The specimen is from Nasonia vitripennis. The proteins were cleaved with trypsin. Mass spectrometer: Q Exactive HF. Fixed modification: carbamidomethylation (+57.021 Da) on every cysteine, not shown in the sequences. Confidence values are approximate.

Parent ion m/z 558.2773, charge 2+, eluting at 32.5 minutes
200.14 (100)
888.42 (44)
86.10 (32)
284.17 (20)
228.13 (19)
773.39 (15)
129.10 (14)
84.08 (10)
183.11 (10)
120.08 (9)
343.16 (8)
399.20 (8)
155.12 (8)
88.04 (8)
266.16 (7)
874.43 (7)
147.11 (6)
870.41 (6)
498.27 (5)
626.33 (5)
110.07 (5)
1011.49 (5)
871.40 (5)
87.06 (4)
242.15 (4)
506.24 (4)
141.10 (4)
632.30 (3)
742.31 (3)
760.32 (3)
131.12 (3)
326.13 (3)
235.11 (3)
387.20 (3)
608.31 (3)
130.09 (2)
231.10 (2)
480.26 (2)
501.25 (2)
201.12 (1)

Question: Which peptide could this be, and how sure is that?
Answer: NIDFQVDHK
Probability: 99%
Other possibilities: n/a

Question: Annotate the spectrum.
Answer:
- 147.11: y1
- 284.17: y2
- 399.20: y3
- 498.27: y4
- 626.33: y5
- 773.39: y6
- 387.20: y6(2+)
- 888.42: y7
- 501.25: y8(2+)
- 228.13: b2
- 343.16: b3
- 129.10: y1-H2O
- 130.09: y1-NH3
- 266.16: y2-H2O
- 480.26: y4-H2O
- 608.31: y5-H2O
- 870.41: y7-H2O
- 326.13: b3-NH3
- 87.06: a1
- 200.14: a2
- 84.08: immonium K-NH3
- 86.10: immonium L/I
- 88.04: immonium D
- 110.07: immonium H
- 120.08: immonium F

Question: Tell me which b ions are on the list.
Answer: b2 and b3.

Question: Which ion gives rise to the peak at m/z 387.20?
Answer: The ion at m/z 387.20 is y6(2+), corresponding to the last 6 residues (FQVDHK), charge 2+.

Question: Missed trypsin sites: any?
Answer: Zero missed sites.

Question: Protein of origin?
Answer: Apolipophorins (100120378, A0A7M7G5E8), residues 1845 to 1853.